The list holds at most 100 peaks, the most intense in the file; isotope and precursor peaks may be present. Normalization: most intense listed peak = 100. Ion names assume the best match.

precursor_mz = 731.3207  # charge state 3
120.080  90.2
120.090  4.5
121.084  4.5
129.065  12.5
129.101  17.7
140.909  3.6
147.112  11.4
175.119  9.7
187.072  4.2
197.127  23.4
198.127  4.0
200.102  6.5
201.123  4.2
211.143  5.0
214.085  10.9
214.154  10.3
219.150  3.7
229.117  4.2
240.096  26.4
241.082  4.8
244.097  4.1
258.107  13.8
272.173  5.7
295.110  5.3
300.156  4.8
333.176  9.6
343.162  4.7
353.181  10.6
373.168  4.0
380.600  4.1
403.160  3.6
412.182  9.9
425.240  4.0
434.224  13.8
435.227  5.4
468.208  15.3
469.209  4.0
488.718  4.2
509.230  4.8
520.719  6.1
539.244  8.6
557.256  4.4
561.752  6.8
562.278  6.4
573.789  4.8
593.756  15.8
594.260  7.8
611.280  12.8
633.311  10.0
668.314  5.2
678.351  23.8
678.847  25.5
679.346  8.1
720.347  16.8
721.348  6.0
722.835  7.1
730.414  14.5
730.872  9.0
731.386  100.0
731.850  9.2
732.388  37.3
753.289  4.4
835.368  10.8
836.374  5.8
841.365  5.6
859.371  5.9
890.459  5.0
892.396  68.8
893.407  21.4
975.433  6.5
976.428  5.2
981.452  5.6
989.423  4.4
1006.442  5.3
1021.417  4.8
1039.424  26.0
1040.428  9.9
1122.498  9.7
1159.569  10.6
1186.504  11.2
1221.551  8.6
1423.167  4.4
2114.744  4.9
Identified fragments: 147.112 is y1+; 333.176 is y3+; 434.224 is y4+; 562.278 is y5+; 633.311 is y6+; 720.347 is y7+; 835.368 is y8+; 892.396 is y9+; 1039.424 is y10+; 1186.504 is y11+; 593.756 is y11++; 258.107 is b2+; 557.256 is b5+; 859.371 is b8+; 1006.442 is b9+; 129.101 is y1-H2O+; 975.433 is y10-CH4SO+; 1021.417 is y10-H2O+; 1122.498 is y11-CH4SO+; 561.752 is y11-CH4SO++; 240.096 is b2-H2O+; 241.082 is b2-NH3+; 353.181 is b3-H2O+; 468.208 is b4-H2O+; 539.244 is b5-H2O+; 841.365 is b8-H2O+; 989.423 is b9-NH3+; 187.072 is int. DA; 200.102 is int. AQ; 201.123 is int. LD-CO; 229.117 is int. LD; 295.110 is int. FM[Oxidation]; 300.156 is int. LDA; 469.209 is int. SSFF; 120.080 is imm(F); 121.084 is imm(F) M+1; 435.227 is y4+ M+1; 594.260 is y11++ M+1; 721.348 is y7+ M+1; 836.374 is y8+ M+1; 893.407 is y9+ M+1; 976.428 is y10-CH4SO+ M+1; 1040.428 is y10+ M+1
Proposed sequence: EQLDAQSSFFM[Oxidation]GDSAQTGEK
How sure: near certain
Mods: oxidation on M11; Precursor mass error: +1.2 ppm; Backbone bonds with an ion: 13 of 19; Neutral mass: 2190.940 Da; Residues the ladder does not order: E1-Q2, L3-A5, Q6-S8, G18-E19

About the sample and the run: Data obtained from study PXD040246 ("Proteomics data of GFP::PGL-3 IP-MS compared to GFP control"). Material from Caenorhabditis elegans was analysed. Sample conditions: material: embryos; treatment: heat stress (26 °C); extract: GFP-Trap immunoprecipitation. For digestion, trypsin was used. Setup: Orbitrap Exploris 480, HCD.